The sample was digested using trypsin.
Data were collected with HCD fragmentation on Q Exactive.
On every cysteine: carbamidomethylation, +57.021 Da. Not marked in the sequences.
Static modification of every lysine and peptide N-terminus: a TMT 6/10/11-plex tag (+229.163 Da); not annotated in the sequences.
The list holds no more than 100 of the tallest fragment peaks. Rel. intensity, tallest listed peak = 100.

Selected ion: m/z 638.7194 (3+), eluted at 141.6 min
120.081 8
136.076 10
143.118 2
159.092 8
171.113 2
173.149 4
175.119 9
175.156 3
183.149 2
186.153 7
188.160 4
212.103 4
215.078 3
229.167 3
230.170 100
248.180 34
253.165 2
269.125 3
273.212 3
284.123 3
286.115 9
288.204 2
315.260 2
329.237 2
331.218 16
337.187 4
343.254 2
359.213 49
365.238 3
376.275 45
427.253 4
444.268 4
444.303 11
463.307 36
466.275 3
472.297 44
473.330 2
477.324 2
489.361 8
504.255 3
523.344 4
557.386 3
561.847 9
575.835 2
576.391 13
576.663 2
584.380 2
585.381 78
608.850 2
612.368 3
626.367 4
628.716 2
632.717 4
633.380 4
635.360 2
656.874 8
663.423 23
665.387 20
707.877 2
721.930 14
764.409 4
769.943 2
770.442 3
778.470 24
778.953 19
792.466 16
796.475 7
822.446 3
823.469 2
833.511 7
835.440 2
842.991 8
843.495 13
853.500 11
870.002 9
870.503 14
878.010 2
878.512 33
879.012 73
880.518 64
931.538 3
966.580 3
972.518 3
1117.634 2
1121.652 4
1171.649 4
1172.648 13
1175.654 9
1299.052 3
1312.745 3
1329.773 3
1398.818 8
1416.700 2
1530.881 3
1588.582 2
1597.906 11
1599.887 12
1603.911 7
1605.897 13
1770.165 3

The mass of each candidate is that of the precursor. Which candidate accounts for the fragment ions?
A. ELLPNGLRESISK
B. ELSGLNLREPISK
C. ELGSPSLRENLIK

The answer is A. Per candidate, the matched b and y ions number 18 for A, 8 for B and 7 for C.

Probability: 0.99
Peak identities:
- 230.170: cleaved tag
- 585.381: b3
- 359.213: b1
- 376.275: y1
- 472.297: b2
- 463.307: y2
- 778.470: y12^2
- 663.423: y4
- 665.387: y10^2
- 331.218: a1
- 792.466: y5
- 721.930: y11^2
- 576.391: y3
- 444.303: a2
- 853.500: b6
- 561.847: b8^2
- 656.874: y10-NH3^2
- 796.475: b5
- 212.103: int(PN)
- 632.717: precursor-H2O^3
- 626.367: b9^2
- 966.580: b7
- 1312.745: y10-NH3
- 770.442: b12^2 iso1
- 931.538: y6-NH3
- 1329.773: y10
- 466.275: y6-NH3^2
- 269.125: int(PNG)
- 557.386: a3
- 769.943: b12^2
- 143.118: int(GL-CO)
- 171.113: int(GL)